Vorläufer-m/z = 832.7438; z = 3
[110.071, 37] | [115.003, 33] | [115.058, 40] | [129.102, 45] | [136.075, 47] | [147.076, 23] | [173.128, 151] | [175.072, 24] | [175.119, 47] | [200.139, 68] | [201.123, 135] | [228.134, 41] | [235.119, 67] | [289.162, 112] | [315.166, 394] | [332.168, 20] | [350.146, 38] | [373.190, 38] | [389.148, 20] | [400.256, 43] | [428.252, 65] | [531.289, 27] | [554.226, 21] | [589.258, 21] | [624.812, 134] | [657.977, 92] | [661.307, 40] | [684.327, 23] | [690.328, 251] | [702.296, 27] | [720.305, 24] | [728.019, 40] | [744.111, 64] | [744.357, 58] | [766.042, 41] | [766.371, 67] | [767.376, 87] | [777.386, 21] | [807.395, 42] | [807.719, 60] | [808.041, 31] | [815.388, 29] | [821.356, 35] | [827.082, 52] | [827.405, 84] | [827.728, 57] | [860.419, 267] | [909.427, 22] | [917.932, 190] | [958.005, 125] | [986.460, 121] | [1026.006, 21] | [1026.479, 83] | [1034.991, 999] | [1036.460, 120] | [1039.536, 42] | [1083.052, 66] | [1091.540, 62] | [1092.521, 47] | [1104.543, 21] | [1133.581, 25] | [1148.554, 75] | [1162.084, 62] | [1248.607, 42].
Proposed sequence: SLNLPHDWGVEGPFRMEIENR
Confidence: high
Monoisotopic mass: 2495.2016 Da
Mass error: +3.2 ppm
Bonds covered: 11 of 20
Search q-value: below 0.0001
Protein match: Glycoside hydrolase family 2 sugar binding (Amuc_0290, B2UMS6)
Neutral mass: 2495.210 Da
Residues the ladder does not order: S1-L2, G9-E11, G12-E17, I18-E19
Peak identities:
[110.071, 37] <immonium H> | [115.003, 33] <unassigned> | [115.058, 40] <unassigned> | [129.102, 45] <unassigned> | [136.075, 47] <unassigned> | [147.076, 23] <unassigned> | [173.128, 151] <a2> | [175.072, 24] <unassigned> | [175.119, 47] <y1> | [200.139, 68] <internal LN-CO> | [201.123, 135] <b2> | [228.134, 41] <internal LN> | [235.119, 67] <internal PH> | [289.162, 112] <y2> | [315.166, 394] <b3> | [332.168, 20] <unassigned> | [350.146, 38] <internal PHD> | [373.190, 38] <unassigned> | [389.148, 20] <unassigned> | [400.256, 43] <a4> | [428.252, 65] <b4> | [531.289, 27] <y4> | [554.226, 21] <unassigned> | [589.258, 21] <unassigned> | [624.812, 134] <b11^2+> | [657.977, 92] <unassigned> | [661.307, 40] <unassigned> | [684.327, 23] <unassigned> | [690.328, 251] <unassigned> | [702.296, 27] <unassigned> | [720.305, 24] <unassigned> | [728.019, 40] <y18^3+> | [744.111, 64] <unassigned> | [744.357, 58] <unassigned> | [766.042, 41] <y19^3+> | [766.371, 67] <b14-H2O^2+> | [767.376, 87] <y13^2+> | [777.386, 21] <b7> | [807.395, 42] <unassigned> | [807.719, 60] <unassigned> | [808.041, 31] <unassigned> | [815.388, 29] <unassigned> | [821.356, 35] <unassigned> | [827.082, 52] <unassigned> | [827.405, 84] <unassigned> | [827.728, 57] <unassigned> | [860.419, 267] <y14^2+> | [909.427, 22] <y15-NH3^2+> | [917.932, 190] <y15^2+> | [958.005, 125] <unassigned> | [986.460, 121] <y16^2+> | [1026.006, 21] <unassigned> | [1026.479, 83] <y17-NH3^2+> | [1034.991, 999] <y17^2+> | [1036.460, 120] <unassigned> | [1039.536, 42] <unassigned> | [1083.052, 66] <unassigned> | [1091.540, 62] <y18^2+> | [1092.521, 47] <unassigned> | [1104.543, 21] <b19^2+> | [1133.581, 25] <unassigned> | [1148.554, 75] <y19^2+> | [1162.084, 62] <unassigned> | [1248.607, 42] <b11>.

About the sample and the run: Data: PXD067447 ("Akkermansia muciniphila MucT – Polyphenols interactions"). The biological material was derived from Akkermansia muciniphila ATCC BAA-835. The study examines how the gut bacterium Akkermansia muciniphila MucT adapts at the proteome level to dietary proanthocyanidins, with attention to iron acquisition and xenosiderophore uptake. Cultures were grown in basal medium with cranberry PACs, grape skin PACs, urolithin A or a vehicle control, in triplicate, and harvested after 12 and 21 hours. Recorded for this sample: strain: MucT (ATCC BAA-835); material: cells; medium: basal medium; treatment: vehicle control; time: 21 h. enzyme=trypsin. Fragmentation: HCD; instrument: Orbitrap Exploris 480.